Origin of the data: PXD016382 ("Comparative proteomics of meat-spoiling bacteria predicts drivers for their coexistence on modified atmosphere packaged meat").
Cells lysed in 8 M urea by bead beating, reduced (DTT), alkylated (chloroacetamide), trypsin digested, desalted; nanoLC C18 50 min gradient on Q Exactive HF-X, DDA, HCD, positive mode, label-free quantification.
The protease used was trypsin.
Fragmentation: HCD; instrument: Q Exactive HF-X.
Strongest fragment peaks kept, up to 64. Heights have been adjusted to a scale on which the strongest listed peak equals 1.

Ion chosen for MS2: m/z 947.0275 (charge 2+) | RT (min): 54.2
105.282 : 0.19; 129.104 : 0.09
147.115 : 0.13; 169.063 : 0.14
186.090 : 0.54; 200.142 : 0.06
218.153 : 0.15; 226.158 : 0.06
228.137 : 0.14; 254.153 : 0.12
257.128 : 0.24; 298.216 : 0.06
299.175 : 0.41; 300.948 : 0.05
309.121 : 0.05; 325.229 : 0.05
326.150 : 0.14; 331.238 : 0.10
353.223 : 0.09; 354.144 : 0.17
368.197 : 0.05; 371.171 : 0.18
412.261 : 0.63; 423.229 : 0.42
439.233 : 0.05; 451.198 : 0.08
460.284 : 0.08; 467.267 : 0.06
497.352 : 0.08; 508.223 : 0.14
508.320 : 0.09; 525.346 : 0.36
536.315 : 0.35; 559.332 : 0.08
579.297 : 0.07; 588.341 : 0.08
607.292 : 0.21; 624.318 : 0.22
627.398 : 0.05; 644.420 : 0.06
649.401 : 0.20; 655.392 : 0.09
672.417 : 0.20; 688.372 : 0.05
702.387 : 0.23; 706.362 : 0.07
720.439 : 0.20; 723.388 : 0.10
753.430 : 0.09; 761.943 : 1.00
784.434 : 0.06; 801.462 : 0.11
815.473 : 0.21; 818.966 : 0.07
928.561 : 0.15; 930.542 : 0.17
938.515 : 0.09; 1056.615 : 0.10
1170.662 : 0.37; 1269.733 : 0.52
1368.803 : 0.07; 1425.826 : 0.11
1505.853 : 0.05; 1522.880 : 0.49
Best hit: GQANPGVVNQLLNQELAK
Confidence in the match: confident, 99%
Modified residues: none
Formula: C81H137N25O27
Monoisotopic mass: 1892.0116 Da
Precursor error: +15.2 ppm
Backbone bonds with an ion: 16 of 17
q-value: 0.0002
Protein's organism: Carnobacterium maltaromaticum
Measured neutral mass: 1892.040 Da
Order not shown by the fragments: G1-Q2
Fragment matches:
105.282 : 0.19 "unassigned"; 129.104 : 0.09 "y1-18"
147.115 : 0.13 "y1"; 169.063 : 0.14 "b2-17"
186.090 : 0.54 "b2"; 200.142 : 0.06 "y2-18"
218.153 : 0.15 "y2"; 226.158 : 0.06 "unassigned"
228.137 : 0.14 "int. LN"; 254.153 : 0.12 "int. PGV"
257.128 : 0.24 "b3"; 298.216 : 0.06 "unassigned"
299.175 : 0.41 "unassigned"; 300.948 : 0.05 "unassigned"
309.121 : 0.05 "unassigned"; 325.229 : 0.05 "unassigned"
326.150 : 0.14 "unassigned"; 331.238 : 0.10 "y3"
353.223 : 0.09 "int. PGVV"; 354.144 : 0.17 "b4-17"
368.197 : 0.05 "int. NPGV"; 371.171 : 0.18 "b4"
412.261 : 0.63 "unassigned"; 423.229 : 0.42 "unassigned"
439.233 : 0.05 "unassigned"; 451.198 : 0.08 "b5-17"
460.284 : 0.08 "y4"; 467.267 : 0.06 "int. PGVVN"
497.352 : 0.08 "unassigned"; 508.223 : 0.14 "b6-17"
508.320 : 0.09 "unassigned"; 525.346 : 0.36 "unassigned"
536.315 : 0.35 "unassigned"; 559.332 : 0.08 "unassigned"
579.297 : 0.07 "unassigned"; 588.341 : 0.08 "y5"
607.292 : 0.21 "b7-17"; 624.318 : 0.22 "b7"
627.398 : 0.05 "unassigned"; 644.420 : 0.06 "unassigned"
649.401 : 0.20 "unassigned"; 655.392 : 0.09 "unassigned"
672.417 : 0.20 "unassigned"; 688.372 : 0.05 "unassigned"
702.387 : 0.23 "y6"; 706.362 : 0.07 "b8-17"
720.439 : 0.20 "unassigned"; 723.388 : 0.10 "b8"
753.430 : 0.09 "y14-17^2+"; 761.943 : 1.00 "y14^2+"
784.434 : 0.06 "unassigned"; 801.462 : 0.11 "unassigned"
815.473 : 0.21 "y7"; 818.966 : 0.07 "y15^2+"
928.561 : 0.15 "y8"; 930.542 : 0.17 "unassigned"
938.515 : 0.09 "precursor-17^2+"; 1056.615 : 0.10 "y9"
1170.662 : 0.37 "y10"; 1269.733 : 0.52 "y11"
1368.803 : 0.07 "y12"; 1425.826 : 0.11 "y13"
1505.853 : 0.05 "y14-17"; 1522.880 : 0.49 "y14"